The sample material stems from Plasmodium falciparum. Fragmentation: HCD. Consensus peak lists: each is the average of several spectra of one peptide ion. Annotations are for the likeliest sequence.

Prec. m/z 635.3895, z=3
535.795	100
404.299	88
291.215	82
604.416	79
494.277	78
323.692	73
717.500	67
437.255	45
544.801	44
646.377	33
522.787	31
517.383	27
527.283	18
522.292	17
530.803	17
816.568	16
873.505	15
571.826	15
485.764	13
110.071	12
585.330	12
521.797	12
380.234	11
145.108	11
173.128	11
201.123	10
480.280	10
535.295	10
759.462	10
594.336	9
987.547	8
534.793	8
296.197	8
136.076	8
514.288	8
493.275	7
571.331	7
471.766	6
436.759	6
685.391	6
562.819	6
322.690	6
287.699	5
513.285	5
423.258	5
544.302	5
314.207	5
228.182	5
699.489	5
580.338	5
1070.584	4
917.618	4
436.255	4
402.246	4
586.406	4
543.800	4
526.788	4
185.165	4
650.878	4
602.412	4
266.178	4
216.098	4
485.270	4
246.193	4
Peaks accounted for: {"291.22": "y1 +K(itraq4)", "404.30": "y2 +L", "517.38": "y3 +I", "604.42": "y4 +S", "717.50": "y5 +L", "816.57": "y6 +V", "917.62": "y7 +T", "266.18": "b2++ +(itraq4)-K(itraq4)N", "646.38": "b3 +D", "323.69": "b3++", "759.46": "b4 +L", "380.23": "b4++", "873.51": "b5 +N", "437.26": "b5++", "987.55": "b6 +N", "494.28": "b6++", "544.80": "b7++ +T", "594.34": "b8++ +V", "650.88": "b9++ +L", "586.41": "y4-H2O", "699.49": "y5-H2O", "485.27": "b6-H2O++", "485.76": "b6-NH3++", "1070.58": "b7-H2O", "535.80": "b7-H2O++", "585.33": "b8-H2O++", "685.39": "b10-H2O++", "173.13": "internal-TV-CO", "201.12": "internal-TV", "216.10": "internal-NT", "296.20": "internal-TVL-H2O", "314.21": "internal-TVL", "145.11": "intact tag"}
Best match: (itraq4)-K(itraq4)NDLNNTVLSILK(itraq4)
Estimated confidence: 0.99
PTMs: an iTRAQ 4-plex tag on the N-terminus, an iTRAQ 4-plex tag on K1 and an iTRAQ 4-plex tag on K13
Molecular formula: C76[13C]9H150N21[15N]3O24
Theoretical neutral mass: 1903.1468 Da
Explained intensity: 77%
Residues whose order the peaks leave open: K1-N2